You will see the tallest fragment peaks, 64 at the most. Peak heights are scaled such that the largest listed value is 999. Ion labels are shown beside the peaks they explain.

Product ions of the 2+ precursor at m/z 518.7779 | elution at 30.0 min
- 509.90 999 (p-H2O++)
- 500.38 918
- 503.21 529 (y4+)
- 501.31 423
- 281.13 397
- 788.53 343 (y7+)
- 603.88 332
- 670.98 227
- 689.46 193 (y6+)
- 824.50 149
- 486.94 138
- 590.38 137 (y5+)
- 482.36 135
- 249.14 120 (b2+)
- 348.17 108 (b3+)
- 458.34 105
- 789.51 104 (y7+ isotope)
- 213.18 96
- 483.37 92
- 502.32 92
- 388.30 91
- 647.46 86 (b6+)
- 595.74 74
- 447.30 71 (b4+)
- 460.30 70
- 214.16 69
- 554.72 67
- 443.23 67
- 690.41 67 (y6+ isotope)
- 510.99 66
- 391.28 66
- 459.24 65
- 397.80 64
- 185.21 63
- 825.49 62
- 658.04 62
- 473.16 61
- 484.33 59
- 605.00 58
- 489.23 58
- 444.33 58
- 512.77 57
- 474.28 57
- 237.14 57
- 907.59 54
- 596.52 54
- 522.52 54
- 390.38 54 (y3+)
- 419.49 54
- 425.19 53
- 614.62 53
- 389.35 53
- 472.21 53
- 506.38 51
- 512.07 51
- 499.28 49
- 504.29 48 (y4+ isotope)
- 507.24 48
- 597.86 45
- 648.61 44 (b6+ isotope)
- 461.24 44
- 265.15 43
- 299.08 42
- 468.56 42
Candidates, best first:
- TM[Oxidation]VVSIWGK: 99%
Calculated mass: 1035.5423 Da | Precursor mass error: -1.0 ppm | Intensity explained: 35% | Backbone bonds with an ion: 5 of 8 | Source protein: Hemoglobin subunit zeta (HBZ1, P13787) | Position in protein: 9-17 | Species: Equus caballus | Precursor neutral mass: 1035.541 Da | Order not fixed by the main ion series: T1-M2, W7-K9

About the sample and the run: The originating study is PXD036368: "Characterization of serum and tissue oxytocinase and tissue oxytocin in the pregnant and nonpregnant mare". The specimen is from Equus caballus. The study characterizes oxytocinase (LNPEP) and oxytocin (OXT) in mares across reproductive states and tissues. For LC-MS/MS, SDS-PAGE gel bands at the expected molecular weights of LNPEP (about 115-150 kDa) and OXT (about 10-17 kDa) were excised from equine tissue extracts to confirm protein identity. Cleavage enzyme: trypsin. Mass spectrometer: Orbitrap Fusion. Fragment m/z values are accurate only to about 0.5.